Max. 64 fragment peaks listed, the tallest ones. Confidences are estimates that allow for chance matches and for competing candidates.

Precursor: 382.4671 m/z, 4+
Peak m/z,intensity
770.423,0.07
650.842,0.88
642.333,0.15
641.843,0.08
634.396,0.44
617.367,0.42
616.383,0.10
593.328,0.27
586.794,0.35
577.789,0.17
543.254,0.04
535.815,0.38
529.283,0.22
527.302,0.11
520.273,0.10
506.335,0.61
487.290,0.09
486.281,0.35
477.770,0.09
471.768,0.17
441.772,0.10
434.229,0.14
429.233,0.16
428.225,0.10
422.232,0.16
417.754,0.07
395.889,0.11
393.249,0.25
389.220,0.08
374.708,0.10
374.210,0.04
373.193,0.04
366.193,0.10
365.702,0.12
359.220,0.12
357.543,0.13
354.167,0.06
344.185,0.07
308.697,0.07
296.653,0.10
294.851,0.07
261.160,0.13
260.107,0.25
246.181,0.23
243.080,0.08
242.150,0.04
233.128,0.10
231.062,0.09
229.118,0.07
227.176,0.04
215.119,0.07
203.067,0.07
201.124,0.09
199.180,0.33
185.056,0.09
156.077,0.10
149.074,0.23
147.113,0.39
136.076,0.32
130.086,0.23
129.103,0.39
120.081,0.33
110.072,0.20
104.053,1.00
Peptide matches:
- LIDDVHRLFRDK - secure, 99%
PTMs: none
Formula: C68H111N21O19
Calculated mass: 1525.8365 Da
Precursor error: +1.8 ppm
Explained intensity: 38%
Bond coverage: 6 of 11
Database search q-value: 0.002
Protein match: Signal recognition particle receptor subunit alpha (Srpra, Q9DBG7)
Protein positions: 82-93
Residues whose order the peaks leave open: R7-D11
Matched peaks:
  110.072 imm H
  120.081 imm F
  129.103 y1-H2O
  130.086 y1-NH3
  147.113 y1
  199.180 a2
  227.176 b2
  357.543 y8+++
  395.889 y9+++
  417.754 y6++
  434.229 y10+++
  477.770 y7-NH3++
  486.281 y7++
  527.302 y8-NH3++
  535.815 y8++
  593.328 y9++
  641.843 y10-H2O++
  642.333 y10-NH3++
  650.842 y10++

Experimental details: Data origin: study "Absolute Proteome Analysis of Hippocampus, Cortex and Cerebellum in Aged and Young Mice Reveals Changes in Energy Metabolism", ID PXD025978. The biological material was derived from Mus musculus. Experimental condition: strain: C57BL/10J; extract: SDS lysate, MED FASP LysC and trypsin digest. The sample was digested using trypsin. Instrument and fragmentation method: Q Exactive HF, HCD.